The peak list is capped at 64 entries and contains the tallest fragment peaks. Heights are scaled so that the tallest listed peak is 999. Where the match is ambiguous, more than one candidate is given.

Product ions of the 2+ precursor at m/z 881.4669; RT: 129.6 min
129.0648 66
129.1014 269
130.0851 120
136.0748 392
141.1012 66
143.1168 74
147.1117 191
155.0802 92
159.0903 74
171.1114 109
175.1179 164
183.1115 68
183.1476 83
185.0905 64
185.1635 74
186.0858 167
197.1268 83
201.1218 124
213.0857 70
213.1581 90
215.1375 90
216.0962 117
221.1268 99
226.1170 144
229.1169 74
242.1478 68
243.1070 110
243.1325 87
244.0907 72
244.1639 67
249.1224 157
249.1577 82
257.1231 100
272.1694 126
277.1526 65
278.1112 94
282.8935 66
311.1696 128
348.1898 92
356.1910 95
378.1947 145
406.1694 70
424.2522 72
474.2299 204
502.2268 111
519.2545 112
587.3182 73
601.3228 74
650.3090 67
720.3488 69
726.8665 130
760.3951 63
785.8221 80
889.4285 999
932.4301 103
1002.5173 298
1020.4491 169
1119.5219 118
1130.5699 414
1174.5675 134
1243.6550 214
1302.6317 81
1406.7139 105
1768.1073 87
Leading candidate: LGANYLQLPVNC(+57.02)PFR
Reliability: 90%
Other candidates: -
Calculated monoisotopic mass: 1760.9032 Da
Intensity explained: 43%
Bond coverage: 8 of 14
Taxon: Sparus aurata
Observed mass: 1760.919 Da
Order not shown by the fragments: L1-G2, P9-F14
Peak assignments:
ion	m/z
imm(Y)	136.0748
a2+	143.1168
b2+	171.1114
y1+	175.1179
b3+	242.1478
int. GAN	243.1070
int. PVN	311.1696
b4+	356.1910
int. GANY	406.1694
int. LPVN	424.2522
b5-NH3+	502.2268
b5+	519.2545
b7+	760.3951
y7+	889.4285
y8+	1002.5173
y9+	1130.5699
y10+	1243.6550
y11+	1406.7139

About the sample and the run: Taxon: Sparus aurata. Cleavage enzyme: trypsin. The measurements were made on Q Exactive.